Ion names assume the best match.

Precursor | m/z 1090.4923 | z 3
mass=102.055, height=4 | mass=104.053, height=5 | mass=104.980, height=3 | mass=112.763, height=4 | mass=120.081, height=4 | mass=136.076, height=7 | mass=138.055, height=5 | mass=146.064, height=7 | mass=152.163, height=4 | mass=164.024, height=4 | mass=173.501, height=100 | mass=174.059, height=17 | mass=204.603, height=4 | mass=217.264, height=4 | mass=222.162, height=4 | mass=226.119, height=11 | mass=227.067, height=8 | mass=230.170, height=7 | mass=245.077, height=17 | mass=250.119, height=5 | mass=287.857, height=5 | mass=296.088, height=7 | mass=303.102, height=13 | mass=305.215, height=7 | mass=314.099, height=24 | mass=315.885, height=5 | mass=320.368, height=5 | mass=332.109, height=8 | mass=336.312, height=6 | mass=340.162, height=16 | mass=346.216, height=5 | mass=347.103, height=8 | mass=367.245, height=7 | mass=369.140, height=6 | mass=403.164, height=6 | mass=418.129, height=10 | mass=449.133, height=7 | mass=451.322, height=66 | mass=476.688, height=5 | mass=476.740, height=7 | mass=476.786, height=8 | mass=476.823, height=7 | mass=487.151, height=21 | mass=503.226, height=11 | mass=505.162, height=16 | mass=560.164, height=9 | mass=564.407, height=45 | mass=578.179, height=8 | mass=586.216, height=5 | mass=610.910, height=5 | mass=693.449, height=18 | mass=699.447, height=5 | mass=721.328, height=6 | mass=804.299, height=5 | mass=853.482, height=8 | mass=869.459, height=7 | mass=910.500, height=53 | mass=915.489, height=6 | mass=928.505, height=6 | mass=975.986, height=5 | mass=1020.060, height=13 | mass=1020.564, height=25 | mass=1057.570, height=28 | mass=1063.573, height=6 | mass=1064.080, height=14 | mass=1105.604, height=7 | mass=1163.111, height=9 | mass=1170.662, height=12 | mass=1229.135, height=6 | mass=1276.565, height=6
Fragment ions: 451.322: y1; 910.500: y5; 564.407: y2; 1057.570: y6; 1020.564: y14++ isotope; 314.099: internal-EDS-H2O; 487.151: b4-H2O; 693.449: y3; 174.059: b1; 245.077: internal-ED; 340.162: internal-PQN; 505.162: b4; 1064.080: y15++ isotope; 303.102: b2; 1020.060: y14++; 1170.662: y7; 503.226: internal-PQNY; 226.119: internal-PQ; 418.129: b3; 853.482: y4; 227.067: internal-ED-H2O; 347.103: internal-GC(cam)E; 332.109: internal-EDS; 367.245: internal-PLR; 449.133: internal-DSMD; 146.064: a1; 305.215: cleaved tag; 136.076: Imm-Y; 1063.573: y15++; 403.164: internal-C(cam)EL; 104.053: Imm-M; 120.081: Imm-F; 102.055: Imm-E
Top candidate: (ac)-MEDSMDM(ox)DMSPLRPQNYLFGC(cam)ELK(tmtpro)
How sure: 40%
Alternatives: (ac)-MEDSMDMDM(ox)SPLRPQNYLFGC(cam)ELK(tmtpro), probability 40%; (ac)-MEDSM(ox)DMDMSPLRPQNYLFGC(cam)ELK(tmtpro), probability 15%
Protein's organism: Mus musculus; Neutral mass: 3268.455 Da

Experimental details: This one is from Mus musculus. Digestion protease: trypsin. Note that the data were acquired on Orbitrap Fusion with HCD fragmentation.